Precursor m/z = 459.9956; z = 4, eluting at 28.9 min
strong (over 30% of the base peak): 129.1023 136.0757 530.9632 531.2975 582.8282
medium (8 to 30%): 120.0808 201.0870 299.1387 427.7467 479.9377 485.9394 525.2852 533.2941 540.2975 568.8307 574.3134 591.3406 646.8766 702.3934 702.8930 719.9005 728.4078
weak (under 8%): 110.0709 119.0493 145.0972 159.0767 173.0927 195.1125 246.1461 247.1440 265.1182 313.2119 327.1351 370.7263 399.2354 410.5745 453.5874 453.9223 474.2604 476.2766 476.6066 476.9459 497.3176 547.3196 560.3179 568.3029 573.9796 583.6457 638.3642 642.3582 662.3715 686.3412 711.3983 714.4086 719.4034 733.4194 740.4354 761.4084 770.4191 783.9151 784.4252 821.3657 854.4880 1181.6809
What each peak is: b4 = 497.3176, b5^2 +K = 313.2119, b6 +D = 740.4354, b6^2 = 370.7263, b7^2 +G = 399.2354, b8 +G = 854.4880, b8^2 = 427.7467, b9^2 +P = 476.2766, b10^2 +N = 533.2941, b11^2 +V = 582.8282, b12^2 +K = 646.8766, b13^2 +Y = 728.4078, b13^3 = 485.9394, b14^3 +Y = 540.2975, y2-18 = 201.0870, b2-18 = 195.1125, b11-17^2 = 574.3134, b12-17^2 = 638.3642, b13-18^2 = 719.4034, b13-17^2 = 719.9005, internal-YY-28 = 299.1387, internal-YY = 327.1351, Imm-Y = 136.0757
First choice: (+42.01)-AVRKKDGGPNVKYYEA
Reliability: 0.99
Elemental formula: C82H129N23O25; Theoretical neutral mass: 1835.9530 Da; Error: +0.2 ppm; Share of listed intensity explained: 52%; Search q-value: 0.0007; Source protein: SWI/SNF complex subunit SMARCC2 (SMARCC2, Q8TAQ2); Residues: 2-17; Precursor neutral mass: 1835.953 Da; Stretches of unproven order: A1-K4, E15-A16

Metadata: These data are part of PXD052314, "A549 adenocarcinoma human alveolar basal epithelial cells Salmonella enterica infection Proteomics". Species listed for the study: Escherichia coli and Homo sapiens. Sample details: strain: A549; material: cells. Measurement was carried out with no protease digestion. These are HCD spectra acquired on Orbitrap Exploris 480.